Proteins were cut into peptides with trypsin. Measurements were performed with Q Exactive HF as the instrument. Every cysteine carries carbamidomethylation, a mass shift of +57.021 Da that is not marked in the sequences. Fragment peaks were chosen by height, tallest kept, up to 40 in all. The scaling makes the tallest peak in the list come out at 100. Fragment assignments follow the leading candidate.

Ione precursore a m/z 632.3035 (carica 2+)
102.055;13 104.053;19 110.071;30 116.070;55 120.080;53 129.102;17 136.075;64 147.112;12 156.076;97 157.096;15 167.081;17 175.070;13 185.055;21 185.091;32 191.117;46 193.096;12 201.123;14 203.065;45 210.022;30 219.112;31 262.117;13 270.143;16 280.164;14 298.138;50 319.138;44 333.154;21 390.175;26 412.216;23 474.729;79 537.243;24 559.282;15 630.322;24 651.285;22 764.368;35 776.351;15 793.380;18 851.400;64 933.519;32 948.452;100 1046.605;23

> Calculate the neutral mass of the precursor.
Subtract 1.00728 from the m/z and multiply the result by 2: 1262.592 Da.

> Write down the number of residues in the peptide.
The peptide is 11 residues long.

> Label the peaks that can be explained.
{"immonium H": 110.071, "immonium F": 120.080, "immonium Y": 136.075, "y1": 156.076, "int. PS-CO": 157.096, "int. PS-H2O": 167.081, "a2": 175.070, "b2-H2O": 185.055, "int. PS": 185.091, "int. FA-CO": 191.117, "int. SL": 201.123, "b2": 203.065, "int. FA": 219.112, "int. NF": 262.117, "b3-H2O": 298.138, "y2": 319.138, "int. NFA": 333.154, "y3": 390.175, "int. PSLN": 412.216, "y8^2": 474.729, "y4": 537.243, "int. PSLNF": 559.282, "int. PSLNFA": 630.322, "y5": 651.285, "y6": 764.368, "y7": 851.400, "y8": 948.452}

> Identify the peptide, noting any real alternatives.
DSLPSLNFAYH
Confidence: almost certain

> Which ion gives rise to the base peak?
Ion: y8. m/z: 948.452. Corresponds to the last 8 residues (PSLNFAYH), charge 1+.

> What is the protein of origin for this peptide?
chitinase (LOC116307000, A0A6P8J0J2, Actinia tenebrosa), residues 78 to 88.

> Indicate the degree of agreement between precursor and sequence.
Since the calculated m/z is 632.3039, the error works out to -0.6 ppm.